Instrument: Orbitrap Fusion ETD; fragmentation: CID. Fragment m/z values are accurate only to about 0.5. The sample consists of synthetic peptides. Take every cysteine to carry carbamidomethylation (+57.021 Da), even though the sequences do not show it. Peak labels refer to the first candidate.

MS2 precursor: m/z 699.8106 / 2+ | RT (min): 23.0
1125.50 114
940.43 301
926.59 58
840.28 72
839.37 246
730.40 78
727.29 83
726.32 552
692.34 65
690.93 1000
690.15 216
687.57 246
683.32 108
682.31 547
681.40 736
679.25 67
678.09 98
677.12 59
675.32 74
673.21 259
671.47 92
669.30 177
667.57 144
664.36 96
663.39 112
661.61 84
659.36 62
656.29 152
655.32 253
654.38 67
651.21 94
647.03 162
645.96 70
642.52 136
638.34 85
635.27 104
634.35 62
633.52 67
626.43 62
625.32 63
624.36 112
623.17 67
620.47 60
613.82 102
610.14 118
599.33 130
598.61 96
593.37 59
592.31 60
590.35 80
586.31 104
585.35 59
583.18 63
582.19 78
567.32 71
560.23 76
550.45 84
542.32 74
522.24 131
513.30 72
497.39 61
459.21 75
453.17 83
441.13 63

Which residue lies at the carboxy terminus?
It is arginine (R).

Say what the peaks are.
453.17 -> y3 +YDR | 582.19 -> y4 +E | 669.30 -> y5 +S | 726.32 -> y6 +G | 839.37 -> y7 +L | 940.43 -> y8 +T | 1125.50 -> y10 +GQ | 642.52 -> y12++ +SA | 459.21 -> b5 | 560.23 -> b6 +T | 673.21 -> b7 +L | 730.40 -> b8 +G | 441.13 -> b5-H2O | 542.32 -> b6-H2O | 655.32 -> b7-H2O | 690.93 -> p-H2O++ | 727.29 -> y6 isotope | 840.28 -> y7 isotope

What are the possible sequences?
{"DSAGQTLGSEYDR": 0.99}

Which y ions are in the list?
y3, y4, y5, y6, y7, y8, y10 and y12.

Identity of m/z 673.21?
At m/z 673.21: b7, corresponding to the first 7 residues (DSAGQTL), charge 1+.

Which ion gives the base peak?
That's p-H2O++ at m/z 690.93, in other words the whole peptide after loss of water.